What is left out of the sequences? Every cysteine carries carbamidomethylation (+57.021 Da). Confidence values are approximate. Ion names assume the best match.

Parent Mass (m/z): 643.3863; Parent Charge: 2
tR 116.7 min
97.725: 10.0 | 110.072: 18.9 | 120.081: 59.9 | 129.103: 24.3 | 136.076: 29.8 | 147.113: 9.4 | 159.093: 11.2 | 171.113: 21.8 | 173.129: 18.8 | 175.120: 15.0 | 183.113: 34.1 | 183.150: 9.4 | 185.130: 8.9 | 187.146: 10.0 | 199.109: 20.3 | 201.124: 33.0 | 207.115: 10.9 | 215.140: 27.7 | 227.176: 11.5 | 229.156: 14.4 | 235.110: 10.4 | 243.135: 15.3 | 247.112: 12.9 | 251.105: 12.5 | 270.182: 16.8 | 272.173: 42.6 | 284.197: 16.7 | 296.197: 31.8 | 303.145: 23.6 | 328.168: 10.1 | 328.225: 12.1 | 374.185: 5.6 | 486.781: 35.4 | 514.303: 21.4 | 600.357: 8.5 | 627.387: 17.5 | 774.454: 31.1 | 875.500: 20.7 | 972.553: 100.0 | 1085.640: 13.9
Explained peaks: y(1) +R (175.120) | y(2) +P (272.173) | y(4) +LE (514.303) | y(5) +I (627.387) | y(6) +F (774.454) | y(7) +T (875.500) | y(8) +P (972.553) | y(8)^2+ (486.781) | y(9) +L (1085.640) | b(2) +VT (201.124) | b(2)-H2O (183.113) | b(3)-H2O (296.197) | a(2) (173.129) | internal PT-CO (171.113) | internal TL-CO (187.146) | internal PT (199.109) | internal TL (215.140) | internal IL (227.176) | internal LE (243.135) | immonium F (120.081)
Candidate: VTLPTFILEPR (0.99)
Formula: C61H100N14O16
Error: +10.8 ppm
Explained intensity: 68%
Bonds covered: 8 of 10
Organism: Nematostella vectensis
Observed mass: 1284.758 Da
Residues whose order the peaks leave open: V1-T2, L8-E9

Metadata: Sample species: Nematostella vectensis. Experimental condition: material: whole polyps (3 females pooled); strain: North Carolina population; treatment: control (20 °C, normal conditions). The proteins underwent trypsin digestion. Acquisition: HCD on Q Exactive.